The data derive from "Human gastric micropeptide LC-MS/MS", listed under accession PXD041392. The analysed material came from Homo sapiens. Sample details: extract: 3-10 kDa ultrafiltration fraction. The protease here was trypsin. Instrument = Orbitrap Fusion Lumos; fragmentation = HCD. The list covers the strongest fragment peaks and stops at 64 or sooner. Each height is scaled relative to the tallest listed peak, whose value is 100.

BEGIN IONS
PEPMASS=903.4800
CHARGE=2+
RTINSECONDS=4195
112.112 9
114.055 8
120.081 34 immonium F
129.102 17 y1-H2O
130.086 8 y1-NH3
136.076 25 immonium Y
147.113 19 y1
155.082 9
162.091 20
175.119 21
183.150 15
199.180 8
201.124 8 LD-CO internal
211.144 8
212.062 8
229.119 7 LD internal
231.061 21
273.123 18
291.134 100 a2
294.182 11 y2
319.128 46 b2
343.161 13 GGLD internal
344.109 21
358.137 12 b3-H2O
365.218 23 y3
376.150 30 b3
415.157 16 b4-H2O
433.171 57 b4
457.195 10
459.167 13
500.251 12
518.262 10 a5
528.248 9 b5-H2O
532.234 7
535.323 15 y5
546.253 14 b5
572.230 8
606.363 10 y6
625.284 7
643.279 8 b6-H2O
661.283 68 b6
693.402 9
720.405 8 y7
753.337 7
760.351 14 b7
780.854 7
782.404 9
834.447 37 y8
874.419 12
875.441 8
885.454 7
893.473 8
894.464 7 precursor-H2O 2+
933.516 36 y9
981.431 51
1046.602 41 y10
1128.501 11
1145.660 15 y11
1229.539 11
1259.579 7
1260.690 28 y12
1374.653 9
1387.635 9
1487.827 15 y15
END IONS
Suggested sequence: [Delta:H(2)C(2)]-EYGGLDVLVNNAGIAFK
Match confidence: probable
PTMs: an acetaldehyde adduct on the N-terminus
Precursor error: +5.3 ppm
Matched intensity: 66%
Protein's organism: Homo sapiens